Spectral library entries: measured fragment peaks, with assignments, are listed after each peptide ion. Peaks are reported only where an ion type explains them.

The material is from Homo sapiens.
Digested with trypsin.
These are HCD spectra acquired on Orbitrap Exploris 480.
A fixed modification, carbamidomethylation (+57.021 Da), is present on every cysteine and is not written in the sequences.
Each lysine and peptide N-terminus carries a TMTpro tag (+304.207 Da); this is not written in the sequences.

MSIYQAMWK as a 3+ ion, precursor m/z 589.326
-----
mass = 136.076; h = 100; ion = immonium Y
mass = 159.092; h = 30; ion = immonium W
mass = 305.214; h = 22; ion = cleaved tag
mass = 451.320; h = 53; ion = y1
mass = 523.287; h = 42; ion = b2
mass = 636.371; h = 77; ion = b3
mass = 637.404; h = 29; ion = y2
mass = 799.434; h = 29; ion = b4
-----
Conf.: very high, 99%

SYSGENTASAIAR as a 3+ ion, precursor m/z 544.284
-----
mass = 112.087; h = 15; ion = immonium R-NH3
mass = 136.076; h = 28; ion = immonium Y
mass = 158.092; h = 22; ion = y1-NH3
mass = 175.119; h = 100; ion = y1
mass = 305.214; h = 43; ion = cleaved tag
mass = 392.246; h = 26; ion = b1
mass = 517.309; h = 47; ion = y5
mass = 555.311; h = 19; ion = b2
mass = 588.346; h = 33; ion = y6
mass = 642.343; h = 16; ion = b3
mass = 699.363; h = 16; ion = b4
mass = 828.407; h = 20; ion = b5
-----
Conf.: very high, 99%

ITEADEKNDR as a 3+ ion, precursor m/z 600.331
-----
mass = 112.087; h = 10; ion = immonium R-NH3
mass = 158.092; h = 10; ion = y1-NH3
mass = 175.119; h = 100; ion = y1
mass = 305.214; h = 26; ion = cleaved tag
mass = 387.162; h = 9; ion = y3-NH3
mass = 390.304; h = 17; ion = a1
mass = 418.299; h = 31; ion = b1
mass = 483.270; h = 30; ion = y5^2+
mass = 519.346; h = 11; ion = b2
mass = 648.389; h = 21; ion = b3
mass = 691.349; h = 8; ion = y9^2+
mass = 834.453; h = 20; ion = b5
mass = 965.534; h = 9; ion = y5
mass = 1381.688; h = 25; ion = y9
-----
Conf.: very high, 99%